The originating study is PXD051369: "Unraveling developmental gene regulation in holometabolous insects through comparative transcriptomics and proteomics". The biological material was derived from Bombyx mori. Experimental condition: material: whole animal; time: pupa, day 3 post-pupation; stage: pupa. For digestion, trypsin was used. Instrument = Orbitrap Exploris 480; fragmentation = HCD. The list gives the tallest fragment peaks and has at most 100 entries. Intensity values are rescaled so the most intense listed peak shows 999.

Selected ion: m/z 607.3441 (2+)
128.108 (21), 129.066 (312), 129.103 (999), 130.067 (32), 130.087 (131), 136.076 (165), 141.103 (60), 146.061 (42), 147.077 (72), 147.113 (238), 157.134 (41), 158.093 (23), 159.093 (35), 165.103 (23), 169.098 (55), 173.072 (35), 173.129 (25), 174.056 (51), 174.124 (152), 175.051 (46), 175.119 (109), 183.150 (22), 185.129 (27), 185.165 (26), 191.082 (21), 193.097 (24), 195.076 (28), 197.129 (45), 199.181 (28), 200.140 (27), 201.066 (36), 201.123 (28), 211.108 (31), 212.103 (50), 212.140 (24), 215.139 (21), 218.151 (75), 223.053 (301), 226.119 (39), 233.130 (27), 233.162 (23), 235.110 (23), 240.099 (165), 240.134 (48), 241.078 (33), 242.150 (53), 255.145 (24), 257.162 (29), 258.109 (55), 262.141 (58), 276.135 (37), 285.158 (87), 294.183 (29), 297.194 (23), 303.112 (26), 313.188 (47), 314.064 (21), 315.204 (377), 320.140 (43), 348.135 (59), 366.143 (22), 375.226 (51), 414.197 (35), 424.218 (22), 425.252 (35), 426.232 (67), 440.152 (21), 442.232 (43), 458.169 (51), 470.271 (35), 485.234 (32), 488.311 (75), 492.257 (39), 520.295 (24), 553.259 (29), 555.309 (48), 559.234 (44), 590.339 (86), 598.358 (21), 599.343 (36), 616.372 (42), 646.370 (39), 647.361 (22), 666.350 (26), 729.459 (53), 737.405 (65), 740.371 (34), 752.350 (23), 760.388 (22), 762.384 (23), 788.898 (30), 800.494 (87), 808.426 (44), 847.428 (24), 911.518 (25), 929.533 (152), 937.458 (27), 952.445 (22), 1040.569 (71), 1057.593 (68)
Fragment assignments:
mz,ion
147.113,y(1)
262.141,y(2)
375.226,y(3)
488.311,y(4)
616.372,y(5)
729.459,y(6)
800.494,y(7)
929.533,y(8)
1057.593,y(9)
285.158,b(2)
414.197,b(3)
485.234,b(4)
130.087,y(1)-NH3
598.358,y(5)-H2O
599.343,y(5)-NH3
911.518,y(8)-H2O
1040.569,y(9)-NH3
520.295,y(9)-H2O++
129.103,a(1)
257.162,a(2)
313.188,internal ALQ
442.232,internal QEAL
Possible peptides:
  [Carbamidomethyl]-VQEALQLLDK	90%
Modified residues: carbamidomethylation on the N-terminus | Formula: C53H92N14O18 | Calculated mass: 1212.6714 Da | Precursor mass error: +1.8 ppm | Explained intensity: 37% | Backbone bonds with an ion: 9 of 9 | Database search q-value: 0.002 | From protein: Glutathione S-transferase delta (GST delta, Q60GK5) | Order not fixed by the main ion series: none